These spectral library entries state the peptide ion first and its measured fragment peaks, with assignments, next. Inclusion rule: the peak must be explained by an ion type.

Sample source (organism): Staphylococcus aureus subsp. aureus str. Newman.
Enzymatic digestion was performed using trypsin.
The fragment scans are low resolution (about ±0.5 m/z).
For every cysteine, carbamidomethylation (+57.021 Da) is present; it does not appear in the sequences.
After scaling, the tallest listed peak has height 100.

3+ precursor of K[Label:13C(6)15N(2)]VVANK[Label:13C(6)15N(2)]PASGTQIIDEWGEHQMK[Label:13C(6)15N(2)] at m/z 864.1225
[503.41,14] "b5-NH3+"
[551.51,17] "y4+"
[656.59,31] "b6+"
[737.37,43] "y6+"
[785.98,57] "y21+++"
[818.83,49] "y22+++"
[923.60,42] "y7+"
[924.53,13] "y7+ isotope"
[968.27,100] "y17++"
[1020.67,20] "b19++"
[1036.50,18] "y18++"
[1052.38,24] "y8+"
[1089.40,28] "b20++"
[1093.24,25] "y19++"
[1128.84,39] "y20++"
[1167.58,43] "y9+"
[1168.63,30] "y9+ isotope"
[1178.41,47] "y21++"
[1218.99,23] "b22++ or y22-H2O++"
[1280.70,27] "y10+"
[1281.73,17] "y10+ isotope"
Chance of being right: 0.99

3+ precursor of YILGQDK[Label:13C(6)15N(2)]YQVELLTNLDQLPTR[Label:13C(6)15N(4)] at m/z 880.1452
[365.30,18] "y3-H2O+"
[383.40,27] "y3+"
[496.30,39] "y4+"
[525.39,8] "y9-H2O++"
[624.39,13] "y5+"
[673.43,10] "b11++ or b6-NH3+"
[739.49,26] "y6+"
[740.51,15] "y6+ isotope"
[837.41,38] "b14++"
[966.61,33] "y8+"
[989.62,23] "b8+"
[1008.41,22] "b17++"
[1067.74,24] "y9+"
[1129.05,100] "b19++"
[1177.42,34] "b20++"
[1216.74,19] "b10+"
[1218.77,11] "b21-H2O++"
[1458.81,14] "b12+"
Chance of being right: 0.99